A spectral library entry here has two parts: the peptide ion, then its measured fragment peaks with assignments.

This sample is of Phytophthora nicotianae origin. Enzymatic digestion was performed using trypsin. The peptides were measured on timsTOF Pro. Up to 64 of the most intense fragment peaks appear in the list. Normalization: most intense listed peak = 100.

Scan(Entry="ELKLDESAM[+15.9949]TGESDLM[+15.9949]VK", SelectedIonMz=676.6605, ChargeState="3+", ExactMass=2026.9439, x=[346.13, 442.28, 460.17, 461.70, 470.21, 484.32, 491.20, 493.53, 546.26, 563.74, 571.78, 581.74, 587.29, 591.29, 599.36, 603.25, 621.33, 640.99, 643.65, 655.31, 665.64, 708.36, 710.37, 723.33, 728.40, 751.31, 755.39, 767.34, 778.35, 786.38, 787.30, 797.41, 799.42, 805.35, 815.40, 822.37, 830.43, 833.36, 837.40, 850.42, 868.45, 876.42, 886.47, 894.42, 896.49, 927.43, 932.41, 951.46, 978.42, 995.48, 1007.44, 1015.48, 1047.47, 1061.48, 1143.52, 1149.59, 1287.69, 1335.55, 1351.70, 1945.94, 1991.95, 2009.93, 2011.96, 2290.20], I=[32, 7, 23, 9, 7, 16, 10, 9, 8, 9, 8, 9, 16, 8, 12, 11, 29, 16, 20, 33, 16, 77, 13, 13, 9, 24, 7, 7, 8, 9, 8, 9, 8, 11, 9, 13, 21, 7, 10, 9, 31, 11, 29, 57, 7, 9, 8, 9, 7, 92, 13, 26, 8, 13, 10, 8, 15, 18, 31, 56, 81, 100, 30, 13], assignment=["", "", "", "", "", "b4", "", "", "", "", "", "", "b11-H2O++", "", "", "", "y5", "", "", "", "", "y6", "b6-H2O", "", "b6", "", "", "", "", "", "", "b7-H2O", "", "", "b7", "", "y8-CH4SO", "", "y7", "", "b8-H2O", "y8-H2O", "b8", "y8", "", "", "b17-H2O++", "", "", "y9", "", "b9-H2O", "", "", "", "", "", "", "", "", "", "", "", ""])
P(correct): 99%